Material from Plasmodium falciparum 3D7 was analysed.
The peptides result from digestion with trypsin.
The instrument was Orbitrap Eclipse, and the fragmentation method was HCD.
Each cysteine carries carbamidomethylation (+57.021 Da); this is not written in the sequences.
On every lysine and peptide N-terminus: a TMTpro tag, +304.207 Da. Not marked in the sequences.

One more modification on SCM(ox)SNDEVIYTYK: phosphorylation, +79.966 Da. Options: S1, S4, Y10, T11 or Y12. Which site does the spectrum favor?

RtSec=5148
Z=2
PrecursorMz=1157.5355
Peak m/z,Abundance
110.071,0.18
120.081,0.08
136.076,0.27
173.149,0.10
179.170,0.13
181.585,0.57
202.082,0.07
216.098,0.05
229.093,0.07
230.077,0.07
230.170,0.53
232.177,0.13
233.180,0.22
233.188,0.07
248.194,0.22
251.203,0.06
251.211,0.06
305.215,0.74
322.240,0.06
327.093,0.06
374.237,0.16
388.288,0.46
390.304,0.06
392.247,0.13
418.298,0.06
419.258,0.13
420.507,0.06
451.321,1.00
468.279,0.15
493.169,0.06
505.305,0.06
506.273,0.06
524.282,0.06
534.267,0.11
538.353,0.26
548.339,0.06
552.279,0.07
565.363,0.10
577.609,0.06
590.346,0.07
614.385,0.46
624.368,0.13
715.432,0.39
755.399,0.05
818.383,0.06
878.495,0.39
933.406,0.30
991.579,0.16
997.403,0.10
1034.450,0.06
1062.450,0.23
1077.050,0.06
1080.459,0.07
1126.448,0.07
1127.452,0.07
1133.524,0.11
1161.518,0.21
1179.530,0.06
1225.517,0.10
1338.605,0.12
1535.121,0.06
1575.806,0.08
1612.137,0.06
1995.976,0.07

With the modification on S4 there is a fit to b1 at 392.247 and b2 at 552.279; with it on S1 there is not. Fits S4, not Y10: y4 at 878.495 and y5 at 991.579. Supporting ion data: y3 at 715.432, y4 at 878.495 and y5 at 991.579. Fit: S4, not T11. Site assignment: S4 (SCM(ox)S(ph)NDEVIYTYK).

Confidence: 0.95
Peak labels: 451.321: y1, 305.215: tag ion, 614.385: y2, 878.495: y4, 715.432: y3, 136.076: imm. Y, 991.579: y5, 392.247: b1, 1338.605: b9-H3PO4, 534.267: b2-H2O, 997.403: b6-H3PO4, 1225.517: b8-H3PO4, 1127.452: b7-H3PO4 isotope, 552.279: b2, 1126.448: b7-H3PO4, 524.282: a2